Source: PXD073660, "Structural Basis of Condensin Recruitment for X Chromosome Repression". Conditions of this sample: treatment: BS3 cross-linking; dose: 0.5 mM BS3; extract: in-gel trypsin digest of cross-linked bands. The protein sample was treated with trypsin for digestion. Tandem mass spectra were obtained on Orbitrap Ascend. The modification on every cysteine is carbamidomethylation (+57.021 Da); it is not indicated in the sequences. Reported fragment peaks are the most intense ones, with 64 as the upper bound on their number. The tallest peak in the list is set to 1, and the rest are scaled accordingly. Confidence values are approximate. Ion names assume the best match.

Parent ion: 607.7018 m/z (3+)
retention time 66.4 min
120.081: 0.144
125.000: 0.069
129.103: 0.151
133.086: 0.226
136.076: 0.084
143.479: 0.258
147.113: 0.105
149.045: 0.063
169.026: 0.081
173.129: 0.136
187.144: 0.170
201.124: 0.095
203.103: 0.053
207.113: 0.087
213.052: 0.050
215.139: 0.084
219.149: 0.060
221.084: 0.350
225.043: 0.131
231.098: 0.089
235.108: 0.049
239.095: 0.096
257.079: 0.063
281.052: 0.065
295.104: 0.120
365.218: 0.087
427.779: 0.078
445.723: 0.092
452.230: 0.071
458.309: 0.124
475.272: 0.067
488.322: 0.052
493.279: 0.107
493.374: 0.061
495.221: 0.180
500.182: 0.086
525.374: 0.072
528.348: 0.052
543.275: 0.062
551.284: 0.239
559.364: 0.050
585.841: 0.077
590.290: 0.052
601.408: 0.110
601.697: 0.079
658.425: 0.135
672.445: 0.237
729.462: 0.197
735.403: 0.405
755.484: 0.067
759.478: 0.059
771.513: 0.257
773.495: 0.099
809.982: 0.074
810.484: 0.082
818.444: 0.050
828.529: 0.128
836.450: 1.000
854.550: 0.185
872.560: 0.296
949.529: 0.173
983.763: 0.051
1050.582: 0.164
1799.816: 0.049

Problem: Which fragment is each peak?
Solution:
- imm(F), 120.081
- y1-H2O, 129.103
- y1, 147.113
- int VT-CO, 173.129
- int TI-CO, 187.144
- int VT, 201.124
- int TE-CO, 203.103
- int TI, 215.139
- a2, 219.149
- int TE, 231.098
- y3, 365.218
- b8-H2O^2, 427.779
- y8^2, 475.272
- b4, 488.322
- y4, 493.279
- b5, 601.408
- precursor-H2O^3, 601.697
- b6, 672.445
- y6, 735.403
- b7, 771.513
- y7-H2O, 818.444
- y7, 836.450
- b8-H2O, 854.550
- b8, 872.560
- y8, 949.529
- y9, 1050.582

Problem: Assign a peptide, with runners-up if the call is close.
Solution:
- VFKLIAVTITEIQAFK (secure)

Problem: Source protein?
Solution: Condensin complex subunit capg-1 (capg-1, G5EFJ4), residues 156 to 171.

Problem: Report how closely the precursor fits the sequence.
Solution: That is an error of +1.3 ppm, since the calculated m/z is 607.7010.

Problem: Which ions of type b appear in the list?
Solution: b4, b5, b6, b7 and b8.